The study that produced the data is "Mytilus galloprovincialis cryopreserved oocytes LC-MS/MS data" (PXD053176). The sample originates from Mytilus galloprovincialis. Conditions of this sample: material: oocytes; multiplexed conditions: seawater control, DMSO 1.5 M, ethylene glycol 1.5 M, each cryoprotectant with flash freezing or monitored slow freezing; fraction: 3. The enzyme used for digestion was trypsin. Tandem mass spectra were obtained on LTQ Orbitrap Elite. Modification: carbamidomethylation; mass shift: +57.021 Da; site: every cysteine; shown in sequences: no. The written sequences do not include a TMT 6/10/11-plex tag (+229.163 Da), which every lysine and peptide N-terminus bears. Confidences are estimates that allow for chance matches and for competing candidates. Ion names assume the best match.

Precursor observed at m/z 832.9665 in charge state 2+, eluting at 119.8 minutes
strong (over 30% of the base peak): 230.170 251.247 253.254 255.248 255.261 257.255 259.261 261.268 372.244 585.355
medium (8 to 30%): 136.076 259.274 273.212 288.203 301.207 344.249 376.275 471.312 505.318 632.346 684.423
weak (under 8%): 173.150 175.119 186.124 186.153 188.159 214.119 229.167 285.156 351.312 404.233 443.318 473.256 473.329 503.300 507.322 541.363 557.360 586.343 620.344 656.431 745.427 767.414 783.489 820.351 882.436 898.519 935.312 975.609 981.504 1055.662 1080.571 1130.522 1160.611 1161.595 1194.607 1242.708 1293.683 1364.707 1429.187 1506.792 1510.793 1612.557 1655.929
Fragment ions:
tag ion 230.17
b_2 372.24
b_4 585.36
b_1 301.21
b_3 471.31
y_2 505.32
y_1 376.28
a_2 344.25
a_1 273.21
b_5 684.42
b_7 898.52
y_4 767.41
a_3 443.32
a_5 656.43
y_5 882.44
y_8 1194.61
y_3 620.34
y_6 981.50
b_9 1160.61
internal-AVN 285.16
a_4 557.36
b_6 783.49
y_7 1080.57
y_9 1293.68
First choice: AAVNVVDFDEK
Match confidence: firm, 99%
Modifications: only the fixed ones; Monoisotopic mass: 1663.9187 Da; Error: -0.1 ppm; Backbone bonds with an ion: 10 of 10; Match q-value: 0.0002; Protein match: F-box and WD-40 domain protein 1/11 (MGAL_10B061111, A0A8B6D351); Measured neutral mass: 1663.918 Da; Residues the ladder does not order: none